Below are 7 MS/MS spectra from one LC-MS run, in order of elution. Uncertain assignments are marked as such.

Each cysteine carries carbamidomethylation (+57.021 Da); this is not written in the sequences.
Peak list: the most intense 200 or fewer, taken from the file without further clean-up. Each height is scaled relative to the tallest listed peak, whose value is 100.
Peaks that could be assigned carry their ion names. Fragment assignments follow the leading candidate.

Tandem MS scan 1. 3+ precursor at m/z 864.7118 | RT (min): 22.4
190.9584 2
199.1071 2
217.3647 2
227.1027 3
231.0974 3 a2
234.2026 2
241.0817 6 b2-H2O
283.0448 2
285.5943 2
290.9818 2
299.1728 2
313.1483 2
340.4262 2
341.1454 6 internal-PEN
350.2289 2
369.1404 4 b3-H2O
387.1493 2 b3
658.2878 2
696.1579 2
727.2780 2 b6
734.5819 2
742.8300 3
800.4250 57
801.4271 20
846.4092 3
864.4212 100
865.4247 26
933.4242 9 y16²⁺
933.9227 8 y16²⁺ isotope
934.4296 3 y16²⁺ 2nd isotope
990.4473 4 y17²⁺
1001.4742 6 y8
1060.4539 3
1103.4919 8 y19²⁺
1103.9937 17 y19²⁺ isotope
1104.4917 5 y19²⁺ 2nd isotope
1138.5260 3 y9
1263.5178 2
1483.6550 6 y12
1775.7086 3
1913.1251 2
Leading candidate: EEQPENPDAVSEEHGEQQQQQR (strong)
Bonds covered: 6 of 21; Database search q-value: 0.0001

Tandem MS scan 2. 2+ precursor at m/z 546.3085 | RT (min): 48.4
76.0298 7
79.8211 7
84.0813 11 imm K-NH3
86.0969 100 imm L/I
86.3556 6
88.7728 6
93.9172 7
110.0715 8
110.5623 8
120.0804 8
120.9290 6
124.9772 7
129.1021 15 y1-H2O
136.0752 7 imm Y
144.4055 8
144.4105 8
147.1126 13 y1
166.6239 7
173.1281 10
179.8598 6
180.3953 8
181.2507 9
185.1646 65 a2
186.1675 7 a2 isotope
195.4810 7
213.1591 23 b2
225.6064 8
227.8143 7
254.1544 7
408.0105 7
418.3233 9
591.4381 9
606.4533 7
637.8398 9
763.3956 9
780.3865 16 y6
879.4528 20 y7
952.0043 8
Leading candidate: IVVYNNELK (strong)
Bonds covered: 3 of 8; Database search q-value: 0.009

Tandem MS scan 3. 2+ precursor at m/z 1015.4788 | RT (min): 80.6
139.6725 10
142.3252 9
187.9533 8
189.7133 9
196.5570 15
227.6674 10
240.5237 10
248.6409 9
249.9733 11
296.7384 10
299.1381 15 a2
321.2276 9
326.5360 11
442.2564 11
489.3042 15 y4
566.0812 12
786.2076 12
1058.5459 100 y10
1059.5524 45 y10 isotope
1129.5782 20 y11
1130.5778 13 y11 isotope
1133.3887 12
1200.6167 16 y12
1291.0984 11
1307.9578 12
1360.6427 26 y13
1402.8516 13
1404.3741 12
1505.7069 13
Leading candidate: YYTELCAAPGNSDVTQLK (strong)
Bonds covered: 5 of 17; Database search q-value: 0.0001

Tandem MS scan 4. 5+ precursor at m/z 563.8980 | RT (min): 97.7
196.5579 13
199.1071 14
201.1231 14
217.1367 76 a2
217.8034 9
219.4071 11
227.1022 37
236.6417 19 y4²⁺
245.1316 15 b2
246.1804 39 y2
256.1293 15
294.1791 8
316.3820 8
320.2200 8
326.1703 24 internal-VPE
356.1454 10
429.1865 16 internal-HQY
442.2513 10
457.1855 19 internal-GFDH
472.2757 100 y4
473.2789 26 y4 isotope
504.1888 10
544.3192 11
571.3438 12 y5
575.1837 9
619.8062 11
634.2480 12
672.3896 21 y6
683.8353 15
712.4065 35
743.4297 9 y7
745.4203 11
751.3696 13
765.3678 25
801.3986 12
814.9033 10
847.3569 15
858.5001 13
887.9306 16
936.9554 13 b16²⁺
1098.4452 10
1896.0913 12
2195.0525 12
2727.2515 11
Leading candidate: MIGFDHPTIPVHHQYVVTATVPEVK (strong)
Bonds covered: 7 of 24; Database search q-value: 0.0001

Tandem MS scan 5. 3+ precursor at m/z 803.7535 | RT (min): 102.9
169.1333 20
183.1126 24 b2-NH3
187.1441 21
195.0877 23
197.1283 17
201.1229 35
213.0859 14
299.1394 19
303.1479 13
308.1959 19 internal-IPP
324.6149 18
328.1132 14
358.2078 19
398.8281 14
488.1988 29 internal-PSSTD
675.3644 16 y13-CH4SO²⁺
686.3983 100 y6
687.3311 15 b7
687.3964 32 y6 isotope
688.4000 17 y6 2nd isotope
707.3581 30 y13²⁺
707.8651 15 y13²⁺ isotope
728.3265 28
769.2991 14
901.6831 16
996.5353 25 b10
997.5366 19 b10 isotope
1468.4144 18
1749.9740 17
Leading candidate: AKPSSTDPVIPPITM[Oxidation]GDPPIGFR (weak)

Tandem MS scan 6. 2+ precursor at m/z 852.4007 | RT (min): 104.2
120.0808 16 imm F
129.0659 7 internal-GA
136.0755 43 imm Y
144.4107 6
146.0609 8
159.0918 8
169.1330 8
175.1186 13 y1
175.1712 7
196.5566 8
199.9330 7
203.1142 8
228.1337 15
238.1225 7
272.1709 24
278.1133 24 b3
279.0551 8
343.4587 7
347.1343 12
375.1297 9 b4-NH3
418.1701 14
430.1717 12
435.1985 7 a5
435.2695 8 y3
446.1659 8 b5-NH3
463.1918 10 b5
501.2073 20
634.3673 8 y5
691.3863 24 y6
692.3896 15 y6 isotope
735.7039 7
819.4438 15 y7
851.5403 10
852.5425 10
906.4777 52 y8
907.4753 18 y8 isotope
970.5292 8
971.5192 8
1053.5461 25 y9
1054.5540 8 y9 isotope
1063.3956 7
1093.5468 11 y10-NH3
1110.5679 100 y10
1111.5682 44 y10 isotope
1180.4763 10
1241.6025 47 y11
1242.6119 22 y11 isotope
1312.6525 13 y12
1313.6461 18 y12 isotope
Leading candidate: GGYNAMGFSQGAQFLR (very strong)
Bonds covered: 11 of 15; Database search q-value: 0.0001

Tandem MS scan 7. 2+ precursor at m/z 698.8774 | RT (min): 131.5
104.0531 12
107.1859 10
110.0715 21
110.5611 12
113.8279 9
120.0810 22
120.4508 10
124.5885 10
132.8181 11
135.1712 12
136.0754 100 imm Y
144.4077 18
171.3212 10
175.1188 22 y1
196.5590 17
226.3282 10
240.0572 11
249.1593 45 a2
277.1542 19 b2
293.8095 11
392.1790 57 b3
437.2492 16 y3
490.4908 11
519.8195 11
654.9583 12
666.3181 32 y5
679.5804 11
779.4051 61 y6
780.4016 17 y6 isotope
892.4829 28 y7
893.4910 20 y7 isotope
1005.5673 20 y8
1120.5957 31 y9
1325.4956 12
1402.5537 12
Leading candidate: YLDLILNDYVR (very strong)
Bonds covered: 7 of 10; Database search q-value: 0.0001

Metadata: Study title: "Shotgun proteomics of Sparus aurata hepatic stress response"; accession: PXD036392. Organism of origin: Sparus aurata. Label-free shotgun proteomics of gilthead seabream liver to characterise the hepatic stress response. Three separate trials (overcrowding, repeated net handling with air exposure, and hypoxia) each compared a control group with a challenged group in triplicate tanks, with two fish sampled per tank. The proteins underwent trypsin digestion. Instrument for these spectra: Q Exactive.